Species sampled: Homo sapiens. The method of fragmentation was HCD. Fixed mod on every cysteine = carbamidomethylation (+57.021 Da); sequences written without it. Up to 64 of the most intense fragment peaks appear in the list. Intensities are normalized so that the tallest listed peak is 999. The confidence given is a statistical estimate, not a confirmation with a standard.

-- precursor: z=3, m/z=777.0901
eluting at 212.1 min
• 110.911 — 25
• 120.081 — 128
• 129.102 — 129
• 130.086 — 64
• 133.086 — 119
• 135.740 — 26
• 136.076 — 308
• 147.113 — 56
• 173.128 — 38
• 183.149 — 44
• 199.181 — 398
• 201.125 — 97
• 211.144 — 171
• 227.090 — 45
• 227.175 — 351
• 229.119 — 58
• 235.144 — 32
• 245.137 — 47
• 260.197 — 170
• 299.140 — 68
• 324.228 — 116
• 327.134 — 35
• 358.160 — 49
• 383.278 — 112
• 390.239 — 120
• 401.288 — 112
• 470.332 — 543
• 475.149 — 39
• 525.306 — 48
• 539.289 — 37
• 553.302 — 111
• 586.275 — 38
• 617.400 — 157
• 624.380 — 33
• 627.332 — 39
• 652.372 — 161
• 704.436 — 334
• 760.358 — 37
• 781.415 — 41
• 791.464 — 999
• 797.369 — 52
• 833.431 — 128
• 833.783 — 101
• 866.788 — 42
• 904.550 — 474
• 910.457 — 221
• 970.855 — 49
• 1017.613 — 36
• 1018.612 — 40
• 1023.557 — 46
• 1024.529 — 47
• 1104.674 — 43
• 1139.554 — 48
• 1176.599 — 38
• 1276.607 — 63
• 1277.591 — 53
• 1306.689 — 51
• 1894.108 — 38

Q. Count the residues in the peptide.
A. 20 residues in total.

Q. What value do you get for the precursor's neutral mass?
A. 2328.248 Da = 3 × (m/z − 1.00728).

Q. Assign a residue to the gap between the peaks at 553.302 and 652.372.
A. That is a gap of 99.070, so it matches valine (V) (residue mass 99.068).

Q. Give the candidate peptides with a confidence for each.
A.
#1 LLYYVEELDSSLISSFPLLK (prob. 0.99)

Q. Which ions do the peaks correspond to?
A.
| m/z | ion |
|---|---|
| 147.113 | y1 +K |
| 260.197 | y2 +L |
| 470.332 | y4 +PL |
| 617.400 | y5 +F |
| 704.436 | y6 +S |
| 791.464 | y7 +S |
| 904.550 | y8 +I |
| 1104.674 | y10 +SL |
| 227.175 | b2 +LL |
| 390.239 | b3 +Y |
| 553.302 | b4 +Y |
| 652.372 | b5 +V |
| 781.415 | b6 +E |
| 910.457 | b7 +E |
| 129.102 | y1-H2O |
| 130.086 | y1-NH3 |
| 199.181 | a2 |
| 525.306 | a4 |
| 624.380 | a5 |
| 173.128 | int(SL-CO) |
| 183.149 | int(PL-CO) |
| 201.125 | int(SL) |
| 211.144 | int(PL) |
| 229.119 | int(VE) |
| 299.140 | int(YY-CO) |
| 324.228 | int(PLL) |
| 327.134 | int(YY) |
| 358.160 | int(VEE) |
| 539.289 | int(LYYV) |
| 120.081 | imm F |
| 136.076 | imm Y |